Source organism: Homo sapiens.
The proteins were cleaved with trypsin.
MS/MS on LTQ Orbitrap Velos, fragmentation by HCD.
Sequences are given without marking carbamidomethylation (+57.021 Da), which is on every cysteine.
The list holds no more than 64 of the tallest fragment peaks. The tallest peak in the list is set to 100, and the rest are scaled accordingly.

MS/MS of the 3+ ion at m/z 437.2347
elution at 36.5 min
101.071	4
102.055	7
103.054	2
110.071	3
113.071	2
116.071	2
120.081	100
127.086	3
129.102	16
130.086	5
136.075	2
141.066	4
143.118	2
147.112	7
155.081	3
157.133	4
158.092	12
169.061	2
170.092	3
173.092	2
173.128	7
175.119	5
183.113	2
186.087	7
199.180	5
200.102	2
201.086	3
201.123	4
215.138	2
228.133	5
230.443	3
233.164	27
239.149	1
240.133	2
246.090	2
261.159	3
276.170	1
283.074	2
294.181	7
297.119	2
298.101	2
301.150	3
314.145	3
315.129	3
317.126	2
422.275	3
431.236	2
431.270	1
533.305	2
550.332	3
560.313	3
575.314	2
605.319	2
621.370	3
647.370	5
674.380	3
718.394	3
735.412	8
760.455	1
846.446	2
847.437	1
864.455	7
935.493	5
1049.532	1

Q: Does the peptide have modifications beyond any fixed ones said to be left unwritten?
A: None.

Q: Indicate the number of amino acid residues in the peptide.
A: 11 amino acid residues.

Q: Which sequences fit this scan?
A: FLNAENAQKFK - very strong, 99%

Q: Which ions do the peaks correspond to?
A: 101.071 -> Imm-Q, 102.055 -> Imm-E, 120.081 -> Imm-F, 129.102 -> y1-H2O, 130.086 -> y1-NH3, 147.112 -> y1, 158.092 -> int. NA-CO, 173.092 -> int. AE-CO, 186.087 -> int. NA, 200.102 -> int. AQ, 201.086 -> int. AE, 228.133 -> int. LN, 233.164 -> a2, 261.159 -> b2, 276.170 -> y2-H2O, 294.181 -> y2, 297.119 -> int. NAE-H2O, 314.145 -> int. NAQ, 315.129 -> int. NAE, 422.275 -> y3, 533.305 -> y4-NH3, 550.332 -> y4, 621.370 -> y5, 718.394 -> y6-NH3, 735.412 -> y6, 846.446 -> y7-H2O, 847.437 -> y7-NH3, 864.455 -> y7, 935.493 -> y8, 1049.532 -> y9

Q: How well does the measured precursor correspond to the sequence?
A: The computed m/z is 437.2348; the error is therefore -0.3 ppm.

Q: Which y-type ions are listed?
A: y1, y2, y3, y4, y5, y6, y7, y8 and y9.